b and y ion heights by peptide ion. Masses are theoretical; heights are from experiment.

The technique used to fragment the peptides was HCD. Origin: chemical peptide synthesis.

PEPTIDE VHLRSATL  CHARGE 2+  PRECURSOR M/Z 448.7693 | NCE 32
(660.404,100.0) [y6] (399.235,95.0) [y7^2+] (237.135,45.0) [b2] (132.102,28.0) [y1] (547.320,25.0) [y5] (797.463,18.0) [y7] (233.150,9.0) [y2] (332.698,8.0) [b6^2+] (664.389,8.0) [b6] (383.222,6.0) [b7^2+]
(765.437,5.0) [b7] (350.219,4.0) [b3] (593.352,2.0) [b5] (297.180,1.0) [b5^2+] (506.320,1.0) [b4]

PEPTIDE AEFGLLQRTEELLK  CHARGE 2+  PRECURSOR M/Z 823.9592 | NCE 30
(723.919,100.0) [y12^2+] (147.113,90.0) [y1] (1274.638,75.0) [b11] (260.197,73.0) [y2] (1387.722,73.0) [b12] (637.822,67.0) [b11^2+] (1500.806,57.0) [b13] (373.281,33.0) [y3] (201.087,30.0) [b2] (694.364,29.0) [b12^2+]
(1145.595,28.0) [b10] (1016.573,27.0) [y8] (1129.658,23.0) [y9] (405.177,19.0) [b4] (502.324,19.0) [y4] (518.261,19.0) [b5] (650.385,17.0) [y11^2+] (1299.763,14.0) [y11] (573.301,13.0) [b10^2+] (631.345,13.0) [b6]
(888.515,13.0) [y7] (788.441,12.0) [y13^2+] (915.505,12.0) [b8] (732.414,8.0) [y6] (348.155,7.0) [b3] (1446.832,7.0) [y12] (750.906,6.0) [b13^2+] (565.332,5.0) [y9^2+] (759.404,5.0) [b7] (1242.742,5.0) [y10]
(621.874,4.0) [y10^2+] (508.780,2.0) [b9^2+]

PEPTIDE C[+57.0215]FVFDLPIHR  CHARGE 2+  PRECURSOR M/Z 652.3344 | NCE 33
(897.494,100.0) [y7] (308.106,95.0) [b2] (635.399,76.0) [y5] (996.562,65.0) [y8] (522.315,61.0) [y4] (407.175,54.0) [b3] (750.426,45.0) [y6] (175.119,21.0) [y1] (312.178,9.0) [y2] (449.251,5.0) [y7^2+]
(1143.631,5.0) [y9] (498.785,4.0) [y8^2+] (669.270,4.0) [b5] (425.262,3.0) [y3] (572.319,3.0) [y9^2+] (782.354,1.0) [b6]

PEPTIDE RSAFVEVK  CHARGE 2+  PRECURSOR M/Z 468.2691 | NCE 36
(690.357,100.0) [b6] (147.113,37.0) [y1] (561.314,36.0) [b5] (462.246,31.0) [b4] (246.181,23.0) [y2] (789.425,6.0) [b7] (315.178,3.0) [b3] (375.224,1.0) [y3]

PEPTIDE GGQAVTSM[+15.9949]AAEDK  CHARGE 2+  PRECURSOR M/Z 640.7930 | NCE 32
(868.372,100.0) [y8] (243.109,80.0) [b3] (314.146,66.0) [b4] (967.440,50.0) [y9] (1038.477,34.0) [y10] (767.324,27.0) [y7] (533.257,16.0) [y5] (115.050,14.0) [b2] (262.140,14.0) [y2] (413.214,13.0) [b5]
(462.219,12.0) [y4] (391.182,10.0) [y3] (680.292,9.0) [y6] (147.113,5.0) [y1] (514.262,4.0) [b6] (434.689,2.0) [y8^2+] (484.224,2.0) [y9^2+]

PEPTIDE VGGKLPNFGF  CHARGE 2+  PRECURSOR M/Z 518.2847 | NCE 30
(166.086,100.0) [y1] (936.494,69.0) [y9] (223.108,62.0) [y2] (581.272,43.0) [y5] (666.393,40.0) [b7] (455.298,28.0) [b5] (879.472,26.0) [y8] (813.462,23.0) [b8] (870.483,19.0) [b9] (157.097,18.0) [b2]
(342.214,10.0) [b4] (370.176,10.0) [y3] (694.356,9.0) [y6] (333.700,8.0) [b7^2+] (435.745,6.0) [b9^2+] (214.119,5.0) [b3]

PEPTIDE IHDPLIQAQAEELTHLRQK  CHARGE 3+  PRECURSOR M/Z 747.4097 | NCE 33
(938.026,100.0) [y16^2+] (251.150,74.0) [b2] (366.177,49.0) [b3] (995.539,27.0) [y17^2+] (1224.670,26.0) [y10] (147.113,24.0) [y1] (776.416,23.0) [y13^2+] (681.415,22.0) [y5] (832.958,21.0) [y14^2+] (1423.765,21.0) [y12]
(1024.590,18.0) [y8] (1352.728,18.0) [y11] (782.463,15.0) [y6] (1153.632,15.0) [y9] (431.272,12.0) [y3] (544.357,12.0) [y4] (576.314,9.0) [b5]

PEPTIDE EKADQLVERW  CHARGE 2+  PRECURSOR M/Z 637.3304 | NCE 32
(1016.516,100.0) [y8] (830.452,59.0) [y6] (945.479,53.0) [y7] (589.309,42.0) [y4] (702.393,37.0) [y5] (572.809,24.0) [y9^2+] (490.241,22.0) [y3] (361.198,16.0) [y2] (329.182,13.0) [b3] (535.285,11.0) [b9^2+]
(205.097,7.0) [y1] (444.209,7.0) [b4] (258.145,6.0) [b2] (685.352,4.0) [b6] (572.267,2.0) [b5] (784.420,2.0) [b7] (1069.564,2.0) [b9] (1144.611,1.0) [y9]